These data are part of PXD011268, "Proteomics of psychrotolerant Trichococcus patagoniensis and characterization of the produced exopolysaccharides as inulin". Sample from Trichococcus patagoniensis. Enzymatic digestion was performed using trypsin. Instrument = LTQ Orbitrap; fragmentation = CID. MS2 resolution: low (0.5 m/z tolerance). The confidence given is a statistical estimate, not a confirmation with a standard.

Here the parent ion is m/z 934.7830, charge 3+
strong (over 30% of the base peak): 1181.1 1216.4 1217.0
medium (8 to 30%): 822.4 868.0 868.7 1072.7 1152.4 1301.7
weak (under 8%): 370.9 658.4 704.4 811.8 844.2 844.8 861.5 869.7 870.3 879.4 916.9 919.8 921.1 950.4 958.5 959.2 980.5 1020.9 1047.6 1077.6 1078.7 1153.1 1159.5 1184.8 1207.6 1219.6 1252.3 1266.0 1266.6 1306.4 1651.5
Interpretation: SIAVAGC(+57.02)NLGSEM(+15.99)PKDFVDWIYWK 90%
Theoretical neutral mass: 2801.3193 Da
Error: +2.8 ppm
Intensity explained: 61%
Backbone bonds with an ion: 9 of 23
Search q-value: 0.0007
Protein: UDP-galactopyranose mutase (C8U37_10244, A0A2T5IQ39)
Residues: 116-139
Species: Trichococcus patagoniensis
Precursor neutral mass: 2801.327 Da
Fragment ions: {"y19++": 1181.1, "y20++": 1217.0, "y22++": 1301.7, "y22+++": 868.0, "y17++": 1072.7, "y12++": 822.4, "y18++": 1152.4, "y15++": 959.2, "y21++": 1266.0, "y20-H2O++": 1207.6, "b13": 1306.4, "b12": 1159.5}